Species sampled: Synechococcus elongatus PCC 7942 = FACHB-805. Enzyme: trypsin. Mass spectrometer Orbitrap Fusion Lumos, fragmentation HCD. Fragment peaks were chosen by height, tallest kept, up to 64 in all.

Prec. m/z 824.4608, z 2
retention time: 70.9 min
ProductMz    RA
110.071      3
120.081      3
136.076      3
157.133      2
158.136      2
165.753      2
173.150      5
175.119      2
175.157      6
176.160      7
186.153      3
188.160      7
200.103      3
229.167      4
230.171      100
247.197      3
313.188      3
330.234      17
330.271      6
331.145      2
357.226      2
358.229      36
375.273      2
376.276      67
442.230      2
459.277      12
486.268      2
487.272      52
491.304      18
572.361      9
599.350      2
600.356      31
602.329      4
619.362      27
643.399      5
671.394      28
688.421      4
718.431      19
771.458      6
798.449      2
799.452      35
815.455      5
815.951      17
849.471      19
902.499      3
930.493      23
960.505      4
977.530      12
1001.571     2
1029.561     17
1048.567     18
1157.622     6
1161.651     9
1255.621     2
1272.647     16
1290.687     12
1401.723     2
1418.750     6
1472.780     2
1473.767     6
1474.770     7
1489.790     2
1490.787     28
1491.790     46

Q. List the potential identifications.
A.
  (tmt)-QELAQMVQDK(tmt): 99%

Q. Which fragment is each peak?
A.
200.103 → AQ internal
230.171 → intact tag
313.188 → LAQ internal
330.234 → a1+
331.145 → AQM internal
358.229 → b1+
376.276 → y1+
442.230 → ELAQ internal
459.277 → a2+
487.272 → b2+
491.304 → y2+
572.361 → a3+
600.356 → b3+
619.362 → y3+
643.399 → a4+
671.394 → b4+
718.431 → y4+
771.458 → a5+
799.452 → b5+
815.455 → precursor-H2O++
815.951 → precursor-NH3++
849.471 → y5+
902.499 → a6+
930.493 → b6+
960.505 → y6-NH3+
977.530 → y6+
1001.571 → a7+
1029.561 → b7+
1048.567 → y7+
1157.622 → b8+
1161.651 → y8+
1255.621 → b9-NH3+
1272.647 → b9+
1290.687 → y9+